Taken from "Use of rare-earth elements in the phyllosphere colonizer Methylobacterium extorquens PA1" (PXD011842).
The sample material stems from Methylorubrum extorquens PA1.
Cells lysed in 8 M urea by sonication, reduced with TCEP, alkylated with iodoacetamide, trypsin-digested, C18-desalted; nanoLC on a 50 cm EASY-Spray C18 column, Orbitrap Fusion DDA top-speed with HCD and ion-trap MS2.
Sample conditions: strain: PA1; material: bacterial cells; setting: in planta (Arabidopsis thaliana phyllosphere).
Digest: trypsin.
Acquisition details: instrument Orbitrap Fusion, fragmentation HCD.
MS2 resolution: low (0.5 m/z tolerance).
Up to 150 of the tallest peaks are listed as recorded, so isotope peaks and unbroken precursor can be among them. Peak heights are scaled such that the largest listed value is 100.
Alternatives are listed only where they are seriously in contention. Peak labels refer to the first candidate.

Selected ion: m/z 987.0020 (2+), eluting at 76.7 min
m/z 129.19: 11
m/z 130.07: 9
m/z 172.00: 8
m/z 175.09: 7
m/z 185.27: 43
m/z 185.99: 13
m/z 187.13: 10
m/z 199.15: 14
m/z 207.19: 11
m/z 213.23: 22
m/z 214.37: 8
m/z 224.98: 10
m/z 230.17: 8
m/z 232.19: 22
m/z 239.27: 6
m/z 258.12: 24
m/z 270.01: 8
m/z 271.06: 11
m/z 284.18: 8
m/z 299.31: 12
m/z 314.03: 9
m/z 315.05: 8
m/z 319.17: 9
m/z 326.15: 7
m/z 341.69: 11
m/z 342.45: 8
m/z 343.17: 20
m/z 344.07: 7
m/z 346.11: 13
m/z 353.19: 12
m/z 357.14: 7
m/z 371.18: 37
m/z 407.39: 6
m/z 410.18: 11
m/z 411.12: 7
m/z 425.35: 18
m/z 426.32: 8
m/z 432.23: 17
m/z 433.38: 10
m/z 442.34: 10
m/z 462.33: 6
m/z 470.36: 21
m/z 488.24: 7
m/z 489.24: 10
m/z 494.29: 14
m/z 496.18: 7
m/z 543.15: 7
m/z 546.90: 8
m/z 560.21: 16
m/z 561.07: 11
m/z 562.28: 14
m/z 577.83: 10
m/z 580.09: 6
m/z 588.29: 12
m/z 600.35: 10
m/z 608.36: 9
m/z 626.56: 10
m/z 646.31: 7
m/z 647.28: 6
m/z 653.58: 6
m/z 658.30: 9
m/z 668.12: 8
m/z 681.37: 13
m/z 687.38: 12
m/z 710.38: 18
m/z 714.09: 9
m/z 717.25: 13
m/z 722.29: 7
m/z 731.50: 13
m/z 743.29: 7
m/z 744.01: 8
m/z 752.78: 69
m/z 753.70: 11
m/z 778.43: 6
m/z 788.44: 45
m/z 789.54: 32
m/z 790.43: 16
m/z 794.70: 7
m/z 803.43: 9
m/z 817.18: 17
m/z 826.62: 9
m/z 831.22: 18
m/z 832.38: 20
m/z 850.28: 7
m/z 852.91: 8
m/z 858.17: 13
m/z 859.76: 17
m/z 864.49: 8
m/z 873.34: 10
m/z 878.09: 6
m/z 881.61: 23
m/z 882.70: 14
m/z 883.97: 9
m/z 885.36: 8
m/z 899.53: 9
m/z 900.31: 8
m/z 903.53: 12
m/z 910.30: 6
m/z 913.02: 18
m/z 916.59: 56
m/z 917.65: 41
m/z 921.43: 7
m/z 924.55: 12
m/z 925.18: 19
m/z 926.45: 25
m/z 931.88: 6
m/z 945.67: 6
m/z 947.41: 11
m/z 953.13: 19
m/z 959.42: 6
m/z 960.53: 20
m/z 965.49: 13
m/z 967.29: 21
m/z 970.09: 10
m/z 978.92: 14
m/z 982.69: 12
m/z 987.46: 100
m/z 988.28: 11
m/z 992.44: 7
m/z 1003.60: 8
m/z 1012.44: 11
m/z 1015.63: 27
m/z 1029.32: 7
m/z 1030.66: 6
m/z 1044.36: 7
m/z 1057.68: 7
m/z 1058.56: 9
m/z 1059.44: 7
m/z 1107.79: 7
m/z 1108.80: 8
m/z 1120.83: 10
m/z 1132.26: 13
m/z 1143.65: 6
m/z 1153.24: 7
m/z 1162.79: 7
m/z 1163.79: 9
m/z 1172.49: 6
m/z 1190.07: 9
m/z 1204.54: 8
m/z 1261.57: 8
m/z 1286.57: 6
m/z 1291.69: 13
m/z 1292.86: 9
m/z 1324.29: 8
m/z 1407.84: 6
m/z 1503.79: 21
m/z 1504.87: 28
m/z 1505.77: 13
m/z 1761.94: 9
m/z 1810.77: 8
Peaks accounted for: 175.09 is y1, 185.27 is a2, 213.23 is b2, 232.19 is y2, 284.18 is b3, 432.23 is y4, 442.34 is a5, 470.36 is b5, 731.50 is y7, 752.78 is y14 2+, 788.44 is y8, 817.18 is y15 2+, 899.53 is y9-NH3, 916.59 is y9, 917.65 is y9 13C, 1015.63 is y10, 1057.68 is b10, 1162.79 is y11, 1291.69 is y12, 1292.86 is y12 13C, 1503.79 is y14
Top hit: LVAGEPDEFVQGGIESIGR (confident, 99%)
Calculated mass: 1971.9902 Da
Precursor error: -0.4 ppm
Share of listed intensity explained: 25%
Backbone bonds with an ion: 13 of 18
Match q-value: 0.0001
Neutral mass: 1971.989 Da